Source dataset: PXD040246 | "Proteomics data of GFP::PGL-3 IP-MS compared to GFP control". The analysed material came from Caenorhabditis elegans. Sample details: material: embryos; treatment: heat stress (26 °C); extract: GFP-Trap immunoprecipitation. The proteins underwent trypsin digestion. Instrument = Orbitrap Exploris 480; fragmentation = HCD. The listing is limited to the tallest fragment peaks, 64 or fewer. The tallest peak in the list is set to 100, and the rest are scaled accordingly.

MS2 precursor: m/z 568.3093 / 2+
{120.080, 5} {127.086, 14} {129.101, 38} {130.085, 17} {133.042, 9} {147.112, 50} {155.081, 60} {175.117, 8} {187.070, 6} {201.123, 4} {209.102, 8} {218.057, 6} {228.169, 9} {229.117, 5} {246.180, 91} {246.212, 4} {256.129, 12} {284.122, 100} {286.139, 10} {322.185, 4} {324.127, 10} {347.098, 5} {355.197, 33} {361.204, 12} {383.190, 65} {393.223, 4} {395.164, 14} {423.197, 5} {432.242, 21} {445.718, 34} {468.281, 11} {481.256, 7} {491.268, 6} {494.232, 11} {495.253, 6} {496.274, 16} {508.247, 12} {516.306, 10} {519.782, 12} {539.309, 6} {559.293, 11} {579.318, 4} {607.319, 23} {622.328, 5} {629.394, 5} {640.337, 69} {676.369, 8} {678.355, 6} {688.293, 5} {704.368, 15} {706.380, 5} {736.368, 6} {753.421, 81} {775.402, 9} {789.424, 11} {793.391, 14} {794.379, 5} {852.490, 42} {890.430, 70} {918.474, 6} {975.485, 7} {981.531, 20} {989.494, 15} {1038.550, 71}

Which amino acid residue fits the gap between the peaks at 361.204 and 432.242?
Spacing 71.038 -> alanine (A), residue mass 71.037.

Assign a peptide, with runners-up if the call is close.
PGEVIAHADVK (prob. 99%)

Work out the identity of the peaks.
a2 at 127.086, y1-H2O at 129.101, y1-NH3 at 130.085, y1 at 147.112, b2 at 155.081, int GE at 187.070, int EV-CO at 201.123, int AH at 209.102, y2-H2O at 228.169, int EV at 229.117, y2 at 246.180, a3 at 256.129, b3 at 284.122, int GEV at 286.139, int IAH at 322.185, int HAD at 324.127, a4 at 355.197, y3 at 361.204, b4 at 383.190, int IAHA at 393.223, int AHAD at 395.164, int HADV at 423.197, y4 at 432.242, b9++ at 445.718, a5 at 468.281, y9++ at 491.268, b10++ at 495.253, b5 at 496.274, y10++ at 519.782, y6-H2O at 622.328, y6 at 640.337, a7 at 676.369, b7 at 704.368, y7 at 753.421, b8 at 775.402, y8 at 852.490, b9 at 890.430, y9 at 981.531, b10 at 989.494, y10 at 1038.550

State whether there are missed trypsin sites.
None present.

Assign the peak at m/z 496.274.
m/z 496.274 = b5; the first 5 residues (PGEVI), charge 1+.